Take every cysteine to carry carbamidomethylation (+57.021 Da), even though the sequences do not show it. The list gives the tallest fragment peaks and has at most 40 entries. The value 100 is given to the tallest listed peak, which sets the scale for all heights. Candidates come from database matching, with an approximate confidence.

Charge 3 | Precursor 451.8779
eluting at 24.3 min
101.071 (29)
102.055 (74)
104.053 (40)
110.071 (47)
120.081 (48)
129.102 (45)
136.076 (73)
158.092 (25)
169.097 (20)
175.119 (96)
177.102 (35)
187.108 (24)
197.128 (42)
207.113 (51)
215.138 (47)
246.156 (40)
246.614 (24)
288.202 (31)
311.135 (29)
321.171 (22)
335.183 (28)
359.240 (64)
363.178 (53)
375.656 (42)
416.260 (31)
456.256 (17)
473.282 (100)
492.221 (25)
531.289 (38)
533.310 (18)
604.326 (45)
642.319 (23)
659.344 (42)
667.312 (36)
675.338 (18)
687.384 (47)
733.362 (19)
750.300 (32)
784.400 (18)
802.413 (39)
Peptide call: KN(-17.03)HEEEMNALR - 70%
Assigned peaks: 175.119: y1+; 288.202: y2+; 359.240: y3+; 473.282: y4+; 604.326: y5+; 733.362: y6+; 363.178: b3+; 492.221: b4+; 246.614: b4++; 311.135: b5++; 750.300: b6+; 375.656: b6++; 158.092: y1-NH3+; 456.256: y4-NH3+; 335.183: a3+; 102.055: immonium E; 104.053: immonium M; 110.071: immonium H

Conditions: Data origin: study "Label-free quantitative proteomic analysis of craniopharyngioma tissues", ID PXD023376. The sample was taken from Homo sapiens. Frozen tumor tissue digested with trypsin; label-free nanoLC-MS/MS on Ultimate 3000 RSLC with EASY-Spray C18 50 cm column coupled to Q Exactive Plus, data-dependent top-15 HCD acquisition. Conditions of this sample: material: tumor tissue; clinical group: papillary craniopharyngioma. Proteolysis: trypsin. Fragment spectra were generated by HCD and measured on Q Exactive Plus.